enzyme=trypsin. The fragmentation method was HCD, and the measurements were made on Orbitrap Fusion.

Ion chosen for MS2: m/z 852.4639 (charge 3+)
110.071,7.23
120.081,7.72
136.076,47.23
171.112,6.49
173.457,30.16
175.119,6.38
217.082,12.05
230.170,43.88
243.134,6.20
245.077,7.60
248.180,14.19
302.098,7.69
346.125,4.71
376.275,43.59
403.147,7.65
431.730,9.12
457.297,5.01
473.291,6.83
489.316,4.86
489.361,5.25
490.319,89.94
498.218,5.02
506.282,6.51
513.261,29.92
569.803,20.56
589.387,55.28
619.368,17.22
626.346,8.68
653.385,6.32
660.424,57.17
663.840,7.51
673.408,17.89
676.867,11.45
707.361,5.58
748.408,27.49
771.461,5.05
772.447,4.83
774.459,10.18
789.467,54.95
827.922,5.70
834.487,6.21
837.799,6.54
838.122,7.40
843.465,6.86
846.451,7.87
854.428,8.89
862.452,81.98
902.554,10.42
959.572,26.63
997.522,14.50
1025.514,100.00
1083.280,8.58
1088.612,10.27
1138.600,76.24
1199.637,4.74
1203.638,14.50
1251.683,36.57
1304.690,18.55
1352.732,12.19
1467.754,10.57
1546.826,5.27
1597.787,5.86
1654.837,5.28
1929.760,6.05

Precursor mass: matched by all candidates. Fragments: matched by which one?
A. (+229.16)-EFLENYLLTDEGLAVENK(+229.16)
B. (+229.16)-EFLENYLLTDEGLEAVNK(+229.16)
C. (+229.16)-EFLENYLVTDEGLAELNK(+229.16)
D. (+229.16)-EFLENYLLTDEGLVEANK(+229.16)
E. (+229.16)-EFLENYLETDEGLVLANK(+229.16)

Final answer: B, (+229.16)-EFLENYLLTDEGLEAVNK(+229.16).

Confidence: confident
Fragment matches:
- y1+, 376.275
- y2+, 490.319
- y3+, 589.387
- y4+, 660.424
- y5+, 789.467
- y6+, 902.554
- y7+, 959.572
- y8+, 1088.612
- y9+, 1203.638
- y10+, 1304.690
- b2+, 506.282
- b3+, 619.368
- b4+, 748.408
- b5+, 862.452
- b6+, 1025.514
- b7+, 1138.600
- b8+, 1251.683
- b9+, 1352.732
- b10+, 1467.754
- y2-NH3+, 473.291
- y5-H2O+, 771.461
- y5-NH3+, 772.447
- a6+, 997.522
- p-H2O+++, 846.451
- internal GL, 171.112
- internal TD, 217.082
- internal LE, 243.134
- internal DE, 245.077
- internal DEG, 302.098
- internal TDE, 346.125
- internal TDEG, 403.147
- imm(F), 120.081
- imm(Y), 136.076
- whole tag, 230.170